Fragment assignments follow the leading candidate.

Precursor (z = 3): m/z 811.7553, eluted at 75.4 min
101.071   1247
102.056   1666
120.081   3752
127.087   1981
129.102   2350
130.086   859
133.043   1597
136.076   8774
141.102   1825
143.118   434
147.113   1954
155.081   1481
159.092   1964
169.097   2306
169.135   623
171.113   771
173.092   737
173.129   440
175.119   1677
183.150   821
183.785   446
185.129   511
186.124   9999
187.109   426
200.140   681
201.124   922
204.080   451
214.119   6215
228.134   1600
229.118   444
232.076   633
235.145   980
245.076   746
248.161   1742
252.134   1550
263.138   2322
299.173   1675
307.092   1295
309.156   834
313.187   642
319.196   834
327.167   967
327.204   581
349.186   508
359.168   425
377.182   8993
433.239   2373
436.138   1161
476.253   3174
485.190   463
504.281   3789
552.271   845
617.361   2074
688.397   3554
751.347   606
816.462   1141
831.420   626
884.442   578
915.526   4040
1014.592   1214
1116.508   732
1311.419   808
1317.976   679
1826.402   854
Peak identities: y1 at 147.113 | y2 at 248.161 | y3 at 319.196 | y4 at 433.239 | y5 at 504.281 | y6 at 617.361 | y7 at 688.397 | y8 at 816.462 | y9 at 915.526 | y10 at 1014.592 | b2 at 214.119 | b3 at 377.182 | b4 at 476.253 | y1-H2O at 129.102 | y1-NH3 at 130.086 | b3-H2O at 359.168 | a2 at 186.124 | a3 at 349.186 | internal GP-CO at 127.087 | internal PA-CO at 141.102 | internal IG-CO at 143.118 | internal GP at 155.081 | internal PA at 169.097 | internal IG at 171.113 | internal AT at 173.092 | internal TV-CO at 173.129 | internal AI at 185.129 | internal VQ-CO at 200.140 | internal TV at 201.124 | internal C(cam)A-CO at 204.080 | internal VQ at 228.134 | internal C(cam)A at 232.076 | internal VY-CO at 235.145 | internal VY at 263.138 | internal VQA at 299.173 | internal QAI at 313.187 | internal ATGP at 327.167 | internal VVQ at 327.204 | Q immonium at 101.071 | C(cam) immonium at 133.043 | Y immonium at 136.076
Best match: NVYVIGDC(cam)ATGPATVVQAIANATK (confident)
Chemical formula: C105H173N29O35S
Monoisotopic mass: 2432.2370 Da
Precursor error: +2.9 ppm
Matched intensity: 79%
Source protein: 4Fe-4S ferredoxin-type domain-containing protein (HMPREF9195_02062, A0AA87TFS3)
Position in protein: 806-829
Neutral mass: 2432.244 Da
Order taken from the database: N1-V2, I5-T14

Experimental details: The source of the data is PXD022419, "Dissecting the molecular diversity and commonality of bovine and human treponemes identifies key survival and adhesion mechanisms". Conditions of this sample: material: cell pellet. Proteins were subjected to digestion with trypsin. Acquisition was done on Q Exactive.